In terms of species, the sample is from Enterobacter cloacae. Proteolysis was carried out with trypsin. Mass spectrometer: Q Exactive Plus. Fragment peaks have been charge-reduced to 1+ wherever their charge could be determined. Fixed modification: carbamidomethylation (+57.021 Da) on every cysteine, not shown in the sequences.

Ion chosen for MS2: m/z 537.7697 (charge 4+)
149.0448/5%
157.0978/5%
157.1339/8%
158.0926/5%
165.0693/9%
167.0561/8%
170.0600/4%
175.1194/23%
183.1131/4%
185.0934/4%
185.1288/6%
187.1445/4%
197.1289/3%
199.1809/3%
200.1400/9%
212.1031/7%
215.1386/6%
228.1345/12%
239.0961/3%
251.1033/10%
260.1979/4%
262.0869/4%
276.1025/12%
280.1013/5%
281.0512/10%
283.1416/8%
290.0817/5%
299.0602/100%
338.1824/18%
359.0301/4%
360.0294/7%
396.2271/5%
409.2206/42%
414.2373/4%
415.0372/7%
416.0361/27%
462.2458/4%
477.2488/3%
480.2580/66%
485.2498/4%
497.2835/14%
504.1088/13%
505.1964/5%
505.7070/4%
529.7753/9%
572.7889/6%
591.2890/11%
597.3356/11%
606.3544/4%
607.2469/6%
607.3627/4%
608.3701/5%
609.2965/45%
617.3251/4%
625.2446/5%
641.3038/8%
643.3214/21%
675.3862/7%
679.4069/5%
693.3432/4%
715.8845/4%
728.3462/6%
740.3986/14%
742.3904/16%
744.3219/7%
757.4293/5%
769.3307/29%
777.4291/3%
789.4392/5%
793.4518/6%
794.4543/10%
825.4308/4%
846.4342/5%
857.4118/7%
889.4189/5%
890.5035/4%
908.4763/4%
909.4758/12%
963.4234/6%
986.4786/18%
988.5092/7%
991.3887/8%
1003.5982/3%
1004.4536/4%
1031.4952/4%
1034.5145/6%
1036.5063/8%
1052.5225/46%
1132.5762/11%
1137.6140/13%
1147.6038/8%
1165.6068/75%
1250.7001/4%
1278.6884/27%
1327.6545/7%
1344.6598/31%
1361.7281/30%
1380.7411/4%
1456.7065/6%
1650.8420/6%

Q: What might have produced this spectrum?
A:
- M[Oxidation]QTAKPHLELLTCEAAYR 99%

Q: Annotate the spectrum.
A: 1165.6068 b(10), 480.2580 y(4), 1052.5225 b(9), 609.2965 y(5), 409.2206 y(3), 1361.7281 b(12)-H2O, 769.3307 y(6), 1278.6884 b(11), 175.1194 y(1), 338.1824 y(2), 1137.6140 a(10), 276.1025 b(2), 591.2890 y(5)-H2O, 1147.6038 b(10)-H2O, 212.1031 b(2)-CH4SO, 1034.5145 b(9)-H2O, 158.0926 y(1)-NH3, 1250.7001 a(11), 462.2458 b(8)^2+, 477.2488 int PHLE

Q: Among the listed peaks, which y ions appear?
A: y1, y2, y3, y4, y5 and y6.

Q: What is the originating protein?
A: Anthranilate synthase component 1 (trpE, A0A144SM94), residues 1 to 18 (not unique: other genes encoding it, 6).

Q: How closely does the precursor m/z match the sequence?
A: The m/z should be 537.7699 in theory, so the error is -0.3 ppm.